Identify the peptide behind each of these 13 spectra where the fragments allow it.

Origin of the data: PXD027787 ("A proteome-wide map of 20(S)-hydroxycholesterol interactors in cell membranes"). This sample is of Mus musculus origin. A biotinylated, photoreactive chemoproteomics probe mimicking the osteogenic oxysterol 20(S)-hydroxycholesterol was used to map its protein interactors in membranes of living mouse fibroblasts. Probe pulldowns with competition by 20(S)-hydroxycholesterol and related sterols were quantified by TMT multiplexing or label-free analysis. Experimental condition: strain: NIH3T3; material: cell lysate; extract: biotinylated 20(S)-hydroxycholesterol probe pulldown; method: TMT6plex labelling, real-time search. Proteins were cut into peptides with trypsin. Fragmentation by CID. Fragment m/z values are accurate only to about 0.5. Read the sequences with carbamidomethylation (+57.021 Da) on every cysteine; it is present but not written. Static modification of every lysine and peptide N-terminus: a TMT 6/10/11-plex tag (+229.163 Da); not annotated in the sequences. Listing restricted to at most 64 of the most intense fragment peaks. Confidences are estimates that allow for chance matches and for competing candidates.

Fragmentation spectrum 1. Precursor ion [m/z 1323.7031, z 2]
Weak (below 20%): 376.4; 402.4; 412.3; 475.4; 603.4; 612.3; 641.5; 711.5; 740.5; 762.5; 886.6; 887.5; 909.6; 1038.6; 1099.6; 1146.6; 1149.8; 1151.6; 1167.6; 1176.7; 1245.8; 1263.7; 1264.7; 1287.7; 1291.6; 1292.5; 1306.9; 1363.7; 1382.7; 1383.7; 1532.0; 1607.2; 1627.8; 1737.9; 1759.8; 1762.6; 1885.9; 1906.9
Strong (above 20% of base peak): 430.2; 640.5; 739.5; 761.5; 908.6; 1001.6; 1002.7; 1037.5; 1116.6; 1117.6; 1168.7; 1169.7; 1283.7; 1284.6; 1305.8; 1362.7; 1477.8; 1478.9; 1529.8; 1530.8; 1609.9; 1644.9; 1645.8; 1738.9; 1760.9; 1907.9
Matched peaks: 376.4 [y1 +K]; 475.4 [y2 +V]; 603.4 [y4 +GA]; 761.5 [y6 +GT]; 908.6 [y7 +F]; 1037.5 [y8 +E]; 1168.7 [y9 +M]; 1283.7 [y10 +D]; 1382.7 [y11 +V]; 1529.8 [y12 +F]; 1644.9 [y13 +D]; 1759.8 [y14 +D]; 1906.9 [y15 +F]; 430.2 [b2 +SL]; 640.5 [b4 +PI]; 739.5 [b5 +V]; 886.6 [b6 +F]; 1001.6 [b7 +D]; 1116.6 [b8 +D]; 1263.7 [b9 +F]; 1362.7 [b10 +V]; 1477.8 [b11 +D]; 1737.9 [b13 +ME]; 1151.6 [y9-NH3]; 1627.8 [y13-NH3]; 412.3 [b2-H2O]; 1245.8 [b9-H2O]; 402.4 [a2]; 612.3 [a4]; 711.5 [a5]; 1099.6 [y18-H2O++ or b8-NH3]; 641.5 [b4 13C]; 740.5 [b5 13C]; 762.5 [y6 13C]; 909.6 [y7 13C]; 1038.6 [y8 13C]; 1169.7 [y9 13C]; 1264.7 [b9 13C]; 1284.6 [y10 13C]; 1363.7 [b10 13C]; 1383.7 [y11 13C]
Peptide call: SLPIVFDDFVDMEFGTGAVK isolated at M+1
Match confidence: high, 99%
Modified residues: only the fixed ones
Protein: Valine--tRNA ligase (Vars1, Q9Z1Q9)
Neutral mass: 2645.392 Da (M+1 peak)

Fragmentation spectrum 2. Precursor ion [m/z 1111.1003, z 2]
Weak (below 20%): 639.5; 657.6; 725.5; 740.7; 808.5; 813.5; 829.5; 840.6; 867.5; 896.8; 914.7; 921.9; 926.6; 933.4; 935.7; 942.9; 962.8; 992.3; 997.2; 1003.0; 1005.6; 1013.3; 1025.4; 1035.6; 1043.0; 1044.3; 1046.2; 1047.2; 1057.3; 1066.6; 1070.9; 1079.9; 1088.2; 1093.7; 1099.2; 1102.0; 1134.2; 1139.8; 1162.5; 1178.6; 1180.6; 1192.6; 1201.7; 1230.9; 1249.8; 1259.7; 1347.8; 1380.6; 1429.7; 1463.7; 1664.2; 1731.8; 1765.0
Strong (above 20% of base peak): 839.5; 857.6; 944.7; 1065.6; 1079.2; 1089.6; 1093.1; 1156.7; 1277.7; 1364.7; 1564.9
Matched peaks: 808.5 [y6]; 1065.6 [y9 +GSL]; 1180.6 [y10 +D]; 1277.7 [y11 +P]; 1364.7 [y12 +S]; 1463.7 [y13 +V]; 1564.9 [y14 +T]; 1765.0 [y16 +TV]; 657.6 [b4]; 857.6 [b6 +TV]; 944.7 [b7 +S]; 1156.7 [b9 +PD]; 1731.8 [b15]; 1259.7 [y11-H2O]; 1347.8 [y12-NH3]; 639.5 [b4-H2O]; 839.5 [b6-H2O]; 926.6 [b7-H2O]; 1139.8 [b9-NH3]; 829.5 [a6]; 1102.0 [prec-H2O++]; 1066.6 [y9 13C]
Peptide call: LNTVTVSPDGSLCASGGK
Match confidence: high, 99%
Modified residues: only the fixed ones
Protein: Small ribosomal subunit protein RACK1 (Rack1, P68040)
Neutral mass: 2220.186 Da

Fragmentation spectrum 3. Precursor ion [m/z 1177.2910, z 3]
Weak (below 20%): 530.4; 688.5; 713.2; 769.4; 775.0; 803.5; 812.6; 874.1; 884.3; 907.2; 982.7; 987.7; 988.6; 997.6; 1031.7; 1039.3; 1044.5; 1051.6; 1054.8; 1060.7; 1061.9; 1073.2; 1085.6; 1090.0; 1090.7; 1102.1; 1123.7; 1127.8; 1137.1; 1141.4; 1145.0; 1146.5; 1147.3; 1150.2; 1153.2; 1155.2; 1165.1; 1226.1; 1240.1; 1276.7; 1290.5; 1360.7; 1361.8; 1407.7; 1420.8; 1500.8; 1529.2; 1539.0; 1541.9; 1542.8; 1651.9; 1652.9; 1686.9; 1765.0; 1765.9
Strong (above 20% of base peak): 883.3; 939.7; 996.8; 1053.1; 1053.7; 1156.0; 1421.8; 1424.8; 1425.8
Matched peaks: 530.4 [y3 +GPK]; 688.5 [y5 +AS]; 803.5 [y6 +D]; 1051.6 [y8 +TM[Oxidation]]; 1424.8 [y11 +PYL]; 713.2 [y11++]; 769.4 [y12++ +L]; 1652.9 [y13 +N[Deamidated]]; 1060.7 [b5]; 1420.8 [b9]; 775.0 [b10++ +Q]; 1765.0 [b12 +TD]; 939.7 [b13++ +I]; 996.8 [b14++ +N[Deamidated]]; 1053.7 [b15++ +L]; 1102.1 [b16++ +P]; 1240.1 [b18++ +YL]; 1421.8 [b21++ +TM[Oxidation]D]; 1500.8 [b23++ +AS]; 1529.2 [b24++ +G]; 1407.7 [y11-NH3]; 982.7 [y16-H2O++]; 883.3 [b12++ or y14++]; 1425.8 [y11 13C]
Peptide call: AKCELSSSVQTDIN[Deamidated]LPYLTM[Oxidation]DASGPK
Match confidence: medium, 70%
Also possible: AKCELSSSVQ[Deamidated]TDINLPYLTM[Oxidation]DASGPK (very low, 10%); AKCELSSSVQTDINLPYLTM[Oxidation]DASGPK isolated at M+1 (very low, 10%)
Either deamidation, or the instrument picked a heavier isotope.
Protein: Stress-70 protein, mitochondrial (Hspa9, P38647)
Neutral mass: 3528.851 Da

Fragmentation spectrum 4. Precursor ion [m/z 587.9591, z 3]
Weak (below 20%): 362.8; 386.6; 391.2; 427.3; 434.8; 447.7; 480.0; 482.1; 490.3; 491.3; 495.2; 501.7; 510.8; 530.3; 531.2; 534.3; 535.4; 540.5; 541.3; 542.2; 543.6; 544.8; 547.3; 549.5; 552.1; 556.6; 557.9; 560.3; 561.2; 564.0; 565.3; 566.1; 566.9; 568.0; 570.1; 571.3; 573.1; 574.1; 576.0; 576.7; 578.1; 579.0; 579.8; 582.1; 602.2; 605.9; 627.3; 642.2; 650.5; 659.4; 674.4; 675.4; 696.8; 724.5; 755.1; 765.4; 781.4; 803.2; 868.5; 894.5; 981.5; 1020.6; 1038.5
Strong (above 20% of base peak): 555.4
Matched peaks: 427.3 [y3 +VH[Oxidation]R]; 540.5 [y4 +I]; 724.5 [y6 +PS]; 362.8 [y6++]; 781.4 [y7 +G]; 391.2 [y7++]; 434.8 [y8++ +S]; 650.5 [b3 +QEY]; 765.4 [b4 +D]; 894.5 [b5 +E]; 981.5 [b6 +S]; 1038.5 [b7 +G]; 582.1 [prec-H2O+++]
Peptide call: QEYDESGPSIVH[Oxidation]R
Match confidence: medium, 70%
Neutral mass: 1760.855 Da

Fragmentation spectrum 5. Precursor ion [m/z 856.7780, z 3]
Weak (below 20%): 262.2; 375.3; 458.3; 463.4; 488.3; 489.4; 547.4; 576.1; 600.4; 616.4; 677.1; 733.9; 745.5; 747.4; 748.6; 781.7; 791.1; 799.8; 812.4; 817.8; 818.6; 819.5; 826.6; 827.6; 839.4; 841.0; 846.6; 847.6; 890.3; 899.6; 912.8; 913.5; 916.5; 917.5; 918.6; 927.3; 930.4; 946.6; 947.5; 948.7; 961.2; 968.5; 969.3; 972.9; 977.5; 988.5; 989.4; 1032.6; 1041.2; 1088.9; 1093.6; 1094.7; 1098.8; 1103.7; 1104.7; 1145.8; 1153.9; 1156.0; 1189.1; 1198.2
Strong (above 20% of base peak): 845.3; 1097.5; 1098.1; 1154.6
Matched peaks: 262.2 [y2 +SR]; 375.3 [y3 +L]; 488.3 [y4 +L]; 616.4 [y5 +Q]; 745.5 [y6 +Q[Deamidated]]; 846.6 [y7 +T]; 917.5 [y8 +A]; 988.5 [y9 +A]; 1103.7 [y10 +D]; 458.3 [b2 +EV]; 600.4 [b4 +AA]; 747.4 [b5 +F]; 818.6 [b6 +A]; 946.6 [b7 +Q]; 1093.6 [b8 +F]; 677.1 [b11++ +GSD]; 791.1 [b13++ +LD]; 826.6 [b14++ +A]; 912.8 [b16++ +AT]; 1041.2 [b18++ +Q[Deamidated]Q]; 899.6 [y8-H2O]; 748.6 [b5 13C]; 918.6 [y8 13C]; 1104.7 [y10 13C]
Peptide call: EVAAFAQFGSDLDAATQ[Deamidated]QLLSR
Match confidence: medium, 80%
Also possible: EVAAFAQFGSDLDAATQQ[Deamidated]LLSR (very low, 10%)
The peaks do not settle the modification site.
Protein: ATP synthase F(1) complex subunit alpha, mitochondrial (Atp5f1a, Q03265)
Neutral mass: 2567.312 Da

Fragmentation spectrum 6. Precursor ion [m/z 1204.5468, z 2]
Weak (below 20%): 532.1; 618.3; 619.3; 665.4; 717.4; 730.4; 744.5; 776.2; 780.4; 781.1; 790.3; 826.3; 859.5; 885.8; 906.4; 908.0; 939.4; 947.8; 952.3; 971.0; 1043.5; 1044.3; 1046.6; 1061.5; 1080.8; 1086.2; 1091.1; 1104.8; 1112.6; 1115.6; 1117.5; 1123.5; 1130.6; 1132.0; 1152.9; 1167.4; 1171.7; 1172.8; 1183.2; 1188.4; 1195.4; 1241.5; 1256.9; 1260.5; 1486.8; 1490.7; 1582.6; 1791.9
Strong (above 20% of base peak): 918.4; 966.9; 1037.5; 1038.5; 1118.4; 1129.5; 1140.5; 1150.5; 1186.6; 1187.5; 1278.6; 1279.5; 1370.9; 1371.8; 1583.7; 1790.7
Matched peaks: 618.3 [y6]; 918.4 [y9 +GQD]; 1371.8 [y13]; 1486.8 [y14 +D]; 1583.7 [y15 +P]; 1046.6 [y19++]; 665.4 [b4]; 1037.5 [b7 +CPD]; 1150.5 [b8 +L]; 1278.6 [b9 +Q]; 1490.7 [b11 +PN[Deamidated]]; 1790.7 [b14 +GQD]; 1112.6 [y11-H2O]; 1241.5 [y12-NH3]; 1260.5 [b9-H2O]; 1195.4 [prec-H2O++]; 1038.5 [b7 13C]; 1279.5 [b9 13C]
Peptide call: STCSCPDLQPN[Deamidated]GQDLGESGR
Match confidence: medium, 75%
Also possible: STCSCPDLQPNGQDLGESGR isolated at M+1 (very low, 10%)
Either deamidation, or the instrument picked a heavier isotope.
Protein: Nardilysin (Nrdc, Q8BHG1)
Neutral mass: 2407.079 Da

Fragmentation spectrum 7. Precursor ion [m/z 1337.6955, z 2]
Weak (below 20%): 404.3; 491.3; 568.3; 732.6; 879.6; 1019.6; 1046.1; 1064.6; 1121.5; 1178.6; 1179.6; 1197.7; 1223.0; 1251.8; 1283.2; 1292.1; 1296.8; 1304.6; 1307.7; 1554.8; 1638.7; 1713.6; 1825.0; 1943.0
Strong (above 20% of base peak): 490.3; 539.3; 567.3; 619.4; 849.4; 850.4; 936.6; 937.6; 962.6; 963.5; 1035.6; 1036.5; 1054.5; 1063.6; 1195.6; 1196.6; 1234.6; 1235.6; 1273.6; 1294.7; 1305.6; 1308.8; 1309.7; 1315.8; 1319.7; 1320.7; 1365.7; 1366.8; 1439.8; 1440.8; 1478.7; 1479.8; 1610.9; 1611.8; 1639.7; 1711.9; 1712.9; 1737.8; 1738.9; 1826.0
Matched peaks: 490.3 [y3 +GGK]; 619.4 [y4 +E]; 732.6 [y5 +L]; 879.6 [y6 +F]; 936.6 [y7 +G]; 1035.6 [y8 +V]; 1195.6 [y9 +C]; 1308.8 [y10 +I]; 1439.8 [y11 +M]; 1610.9 [y13 +GN]; 1711.9 [y14 +T]; 1825.0 [y15 +I]; 1054.5 [y18++ +PGQ]; 404.3 [b2 +SS]; 567.3 [b3 +Y]; 849.4 [b6 +PGQ]; 962.6 [b7 +I]; 1063.6 [b8 +T]; 1234.6 [b10 +GN]; 1365.7 [b11 +M]; 1478.7 [b12 +I]; 1638.7 [b13 +C]; 1737.8 [b14 +V]; 1178.6 [y9-NH3]; 539.3 [a3]; 491.3 [y3 13C]; 568.3 [b3 13C]; 850.4 [b6 13C]; 937.6 [y7 13C]; 1064.6 [b8 13C]; 1179.6 [y9-NH3 13C]; 1196.6 [y9 13C]; 1309.7 [y10 13C]
Peptide call: SSYPGQITGNMICVGFLEGGK isolated at M+1
Match confidence: medium, 75%
Also possible: SSYPGQITGN[Deamidated]MICVGFLEGGK (very low, 20%)
Either deamidation, or the instrument picked a heavier isotope.
Protein: Trypsin (P00761)
Neutral mass: 2673.376 Da (M+1 peak)

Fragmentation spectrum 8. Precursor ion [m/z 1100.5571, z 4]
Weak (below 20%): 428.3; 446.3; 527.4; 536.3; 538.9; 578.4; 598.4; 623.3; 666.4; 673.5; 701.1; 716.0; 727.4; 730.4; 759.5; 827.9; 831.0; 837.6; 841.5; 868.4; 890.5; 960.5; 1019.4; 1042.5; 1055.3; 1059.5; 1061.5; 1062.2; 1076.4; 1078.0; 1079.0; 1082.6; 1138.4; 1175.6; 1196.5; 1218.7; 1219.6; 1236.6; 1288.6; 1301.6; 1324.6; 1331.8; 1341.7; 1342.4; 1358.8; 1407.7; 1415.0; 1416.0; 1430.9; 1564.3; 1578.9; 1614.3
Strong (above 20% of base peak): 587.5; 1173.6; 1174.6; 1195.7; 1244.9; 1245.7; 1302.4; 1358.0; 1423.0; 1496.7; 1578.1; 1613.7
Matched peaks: 536.3 [y2 +CK]; 673.5 [y3 +H]; 730.4 [y4 +G]; 890.5 [y5 +C]; 1076.4 [y6 +W]; 538.9 [y6++]; 1173.6 [y7 +P]; 587.5 [y7++]; 623.3 [y8++ +A]; 1407.7 [y9 +Y]; 827.9 [y16+++]; 1324.6 [y29+++]; 428.3 [b2 +VV]; 527.4 [b3 +V]; 598.4 [b4 +A]; 727.4 [b5 +E]; 841.5 [b6 +N]; 1218.7 [b9 +FDD]; 1331.8 [b10 +I]; 666.4 [b10++]; 1430.9 [b11 +V]; 716.0 [b11++]; 837.6 [b13++ +NE]; 1138.4 [b16++ +EDK]; 1195.7 [b17++ +D]; 1244.9 [b18++ +V]; 1301.6 [b19++ +L]; 1423.0 [b21++ +IE]; 1496.7 [b22++ +F]; 1578.1 [b23++ +Y]; 1613.7 [b24++ +A]; 1288.6 [b29+++]; 1059.5 [y6-NH3]; 1174.6 [y7 13C]; 1219.6 [b9 13C]
Peptide call: VVVAENFDDIVNEEDKDVLIEFYAPWCGHCK isolated at M+1
Match confidence: fairly high, 95%
Modified residues: only the fixed ones
Protein: Protein disulfide-isomerase A3 (Pdia3, P27773)
Neutral mass: 4398.199 Da (M+1 peak)

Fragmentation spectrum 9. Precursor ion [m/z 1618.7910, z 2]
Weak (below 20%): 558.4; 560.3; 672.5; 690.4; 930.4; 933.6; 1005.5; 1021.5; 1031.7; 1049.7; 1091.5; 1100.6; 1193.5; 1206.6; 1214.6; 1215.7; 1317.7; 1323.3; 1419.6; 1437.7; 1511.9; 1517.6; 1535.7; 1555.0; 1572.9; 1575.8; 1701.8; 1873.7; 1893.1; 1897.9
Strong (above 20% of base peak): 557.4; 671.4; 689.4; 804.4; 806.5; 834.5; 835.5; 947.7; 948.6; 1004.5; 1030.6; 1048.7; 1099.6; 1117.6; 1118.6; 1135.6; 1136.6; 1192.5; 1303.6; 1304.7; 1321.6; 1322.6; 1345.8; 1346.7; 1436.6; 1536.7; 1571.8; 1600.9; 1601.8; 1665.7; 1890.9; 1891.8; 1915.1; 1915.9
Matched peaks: 560.3 [y5]; 689.4 [y6 +E]; 804.4 [y7 +D]; 933.6 [y8 +E]; 1004.5 [y9 +A]; 1091.5 [y10 +S]; 1192.5 [y11 +T]; 1321.6 [y12 +E]; 1436.6 [y13 +D]; 1535.7 [y14 +V]; 1890.9 [y17 +PEE]; 557.4 [b3 +VLD]; 671.4 [b4 +N]; 834.5 [b5 +Y]; 947.7 [b6 +L]; 1048.7 [b7 +T]; 1135.6 [b8 +S]; 1345.8 [b10 +PL]; 1571.8 [b12 +PE]; 1915.1 [b15 +EVD]; 1303.6 [y12-H2O]; 1030.6 [b7-H2O]; 1117.6 [b8-H2O]; 1118.6 [b8-NH3]; 1214.6 [b9-H2O]; 1215.7 [b9-NH3]; 1555.0 [b12-NH3]; 806.5 [a5]; 558.4 [b3 13C]; 672.5 [b4 13C]; 690.4 [y6 13C]; 948.6 [b6 13C]; 1005.5 [y9 13C]; 1049.7 [b7 13C]; 1136.6 [b8 13C]; 1193.5 [y11 13C]; 1322.6 [y12 13C]; 1346.7 [b10 13C]; 1437.7 [y13 13C]; 1536.7 [y14 13C]; 1572.9 [b12 13C]; 1891.8 [y17 13C]
Peptide call: VLDNYLTSPLPEEVDETSAEDEGISQR isolated at M+1
Match confidence: high, 99%
Modified residues: only the fixed ones
Protein: Chloride intracellular channel protein 1 (Clic1, Q9Z1Q5)
Neutral mass: 3235.567 Da (M+1 peak)

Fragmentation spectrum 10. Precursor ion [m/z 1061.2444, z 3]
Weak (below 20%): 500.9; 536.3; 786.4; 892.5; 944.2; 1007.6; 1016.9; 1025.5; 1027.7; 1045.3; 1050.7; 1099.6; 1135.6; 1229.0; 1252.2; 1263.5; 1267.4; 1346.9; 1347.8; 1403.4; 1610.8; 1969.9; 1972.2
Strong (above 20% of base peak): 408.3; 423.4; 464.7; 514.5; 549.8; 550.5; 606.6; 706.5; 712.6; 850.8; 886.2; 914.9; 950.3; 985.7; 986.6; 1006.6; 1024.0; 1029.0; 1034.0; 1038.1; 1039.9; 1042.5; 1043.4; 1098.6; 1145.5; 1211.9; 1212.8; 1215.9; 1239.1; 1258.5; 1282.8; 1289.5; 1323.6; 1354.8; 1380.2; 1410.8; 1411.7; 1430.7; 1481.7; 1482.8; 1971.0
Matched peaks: 423.4 [y3 +TFR]; 536.3 [y4 +L]; 706.5 [y6 +GL]; 892.5 [y7 +W]; 1006.6 [y8 +N]; 1135.6 [y9 +E]; 1282.8 [y10 +M[Oxidation]]; 1410.8 [y12 +GA]; 1481.7 [y13 +A]; 1610.8 [y14 +E]; 1969.9 [y17 +PDF]; 985.7 [y17++]; 408.3 [b3++ +KLD]; 1027.7 [b5 +LV]; 514.5 [b5++]; 1098.6 [b6 +A]; 549.8 [b6++]; 1211.9 [b7 +I]; 606.6 [b7++]; 712.6 [b9++ +PD]; 786.4 [b10++ +F]; 850.8 [b11++ +E]; 886.2 [b12++ +A]; 914.9 [b13++ +G]; 950.3 [b14++ +A]; 1024.0 [b15++ +M[Oxidation]]; 1145.5 [b17++ +EN]; 1323.6 [b20++ +WGL]; 1380.2 [b21++ +L]; 1430.7 [b22++ +T]; 1007.6 [y8 13C]; 1099.6 [b6 13C]; 1212.8 [b7 13C]; 1411.7 [y12 13C]; 1482.8 [y13 13C]
Peptide call: KLDLVAIPDFEAGAM[Oxidation]ENWGLLTFR isolated at M+1
Match confidence: fairly high, 85%
Also possible: KLDLVAIPDFEAGAM[Oxidation]EN[Deamidated]WGLLTFR (very low, 10%)
Either deamidation, or the instrument picked a heavier isotope.
Modified residues: oxidation on M15
Protein: Leucyl-cystinyl aminopeptidase (Lnpep, Q8C129)
Neutral mass: 3180.711 Da (M+1 peak)

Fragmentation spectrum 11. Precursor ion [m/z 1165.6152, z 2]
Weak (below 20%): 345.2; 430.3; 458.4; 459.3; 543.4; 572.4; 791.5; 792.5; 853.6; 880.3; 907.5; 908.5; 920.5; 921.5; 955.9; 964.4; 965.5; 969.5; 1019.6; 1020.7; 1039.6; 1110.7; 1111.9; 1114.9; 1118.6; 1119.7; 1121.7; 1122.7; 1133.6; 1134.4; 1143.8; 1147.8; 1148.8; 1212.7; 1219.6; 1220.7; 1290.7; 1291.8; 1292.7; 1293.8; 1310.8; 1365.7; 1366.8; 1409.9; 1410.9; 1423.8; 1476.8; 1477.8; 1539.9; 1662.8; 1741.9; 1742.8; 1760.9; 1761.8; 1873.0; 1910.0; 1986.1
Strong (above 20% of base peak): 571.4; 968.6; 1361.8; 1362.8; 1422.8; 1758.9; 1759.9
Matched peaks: 791.5 [y7]; 920.5 [y8 +E]; 1019.6 [y9 +V]; 1118.6 [y10 +V]; 1219.6 [y11 +T]; 1290.7 [y12 +A]; 1361.8 [y13 +A]; 1476.8 [y14 +D]; 1758.9 [y17 +PGQ]; 345.2 [b1 +D]; 458.4 [b2 +L]; 571.4 [b3 +L]; 853.6 [b6 +PGQ]; 968.6 [b7 +D]; 1039.6 [b8 +A]; 1110.7 [b9 +A]; 1310.8 [b11 +TV]; 1409.9 [b12 +V]; 1741.9 [y17-NH3]; 1293.8 [b11-NH3]; 430.3 [a2]; 543.4 [a3]; 459.3 [b2 13C]; 572.4 [b3 13C]; 792.5 [y7 13C]; 921.5 [y8 13C]; 969.5 [b7 13C]; 1020.7 [y9 13C]; 1742.8 [y17-NH3 13C]
Peptide call: DLLPGQDAATVVESSIQNSR isolated at M+1
Match confidence: fairly high, 90%
Modified residues: only the fixed ones
Protein: Interleukin-1 receptor-like 1 (Il1rl1, P14719)
Neutral mass: 2329.216 Da (M+1 peak)

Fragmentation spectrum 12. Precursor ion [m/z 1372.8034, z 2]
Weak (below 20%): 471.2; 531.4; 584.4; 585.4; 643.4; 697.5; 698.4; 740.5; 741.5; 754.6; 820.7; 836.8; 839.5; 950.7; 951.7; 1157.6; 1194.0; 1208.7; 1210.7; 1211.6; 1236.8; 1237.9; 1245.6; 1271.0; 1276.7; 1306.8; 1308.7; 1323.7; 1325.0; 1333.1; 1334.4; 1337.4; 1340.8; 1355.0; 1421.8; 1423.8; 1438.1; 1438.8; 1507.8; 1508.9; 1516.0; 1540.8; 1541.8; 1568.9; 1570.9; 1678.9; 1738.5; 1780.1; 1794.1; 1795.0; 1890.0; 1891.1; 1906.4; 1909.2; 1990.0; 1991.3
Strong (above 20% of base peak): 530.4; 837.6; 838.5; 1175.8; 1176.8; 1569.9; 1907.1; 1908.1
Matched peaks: 530.4 [y3 +PGK]; 643.4 [y4 +L]; 740.5 [y5 +P]; 837.6 [y6 +P]; 950.7 [y7 +L]; 1175.8 [y10 +PGA]; 1507.8 [y14]; 1990.0 [y19]; 471.2 [b2 +QI]; 584.4 [b3 +L]; 697.5 [b4 +L]; 1236.8 [b10]; 1323.7 [b11 +S]; 1568.9 [b14 +GGM]; 1794.1 [b17 +PGA]; 1907.1 [b18 +L]; 1890.0 [b18-NH3]; 1540.8 [a14]; 531.4 [y3 13C]; 585.4 [b3 13C]; 698.4 [b4 13C]; 741.5 [y5 13C]; 838.5 [y6 13C]; 951.7 [y7 13C]; 1237.9 [b10 13C]; 1795.0 [b17 13C]; 1891.1 [b18-NH3 13C]
Peptide call: QILLGPNTGLSGGMPGALPPLPGK isolated at M+1
Match confidence: high, 98%
Modified residues: only the fixed ones
Protein: Mitochondrial import receptor subunit TOM22 homolog (Tomm22, Q9CPQ3)
Neutral mass: 2743.592 Da (M+1 peak)

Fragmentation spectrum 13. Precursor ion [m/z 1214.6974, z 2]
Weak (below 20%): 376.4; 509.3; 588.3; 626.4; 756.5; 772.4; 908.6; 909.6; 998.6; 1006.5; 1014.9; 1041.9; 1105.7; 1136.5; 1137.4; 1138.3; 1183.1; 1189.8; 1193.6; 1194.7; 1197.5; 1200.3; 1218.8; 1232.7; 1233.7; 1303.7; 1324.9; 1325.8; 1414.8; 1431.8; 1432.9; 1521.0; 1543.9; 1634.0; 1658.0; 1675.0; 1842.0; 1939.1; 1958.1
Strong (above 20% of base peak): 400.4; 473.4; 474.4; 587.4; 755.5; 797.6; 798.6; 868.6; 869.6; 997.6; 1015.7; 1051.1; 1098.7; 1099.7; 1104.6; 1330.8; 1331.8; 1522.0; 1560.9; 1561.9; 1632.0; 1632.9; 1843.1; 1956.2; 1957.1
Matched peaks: 376.4 [y1 +K]; 473.4 [y2 +P]; 587.4 [y3 +N]; 797.6 [y5 +PL]; 868.6 [y6 +A]; 997.6 [y7 +E]; 1098.7 [y8 +T]; 1324.9 [y10 +LL]; 1521.0 [y12 +PV]; 1051.1 [y17++]; 400.4 [b2 +VA]; 626.4 [b4 +PE]; 755.5 [b5 +E]; 908.6 [b6 +H[Oxidation]]; 1104.6 [b8 +PV]; 1330.8 [b10 +LL]; 1431.8 [b11 +T]; 1560.9 [b12 +E]; 1632.0 [b13 +A]; 1842.0 [b15 +PL]; 1956.2 [b16 +N]; 1939.1 [b16-NH3]; 474.4 [y2 13C]; 588.3 [y3 13C]; 756.5 [b5 13C]; 798.6 [y5 13C]; 869.6 [y6 13C]; 998.6 [y7 13C]; 1099.7 [y8 13C]; 1105.7 [b8 13C]; 1325.8 [y10 13C]; 1331.8 [b10 13C]
Peptide call: VAPEEH[Oxidation]PVLLTEAPLNPK
Match confidence: medium, 75%
Neutral mass: 2427.380 Da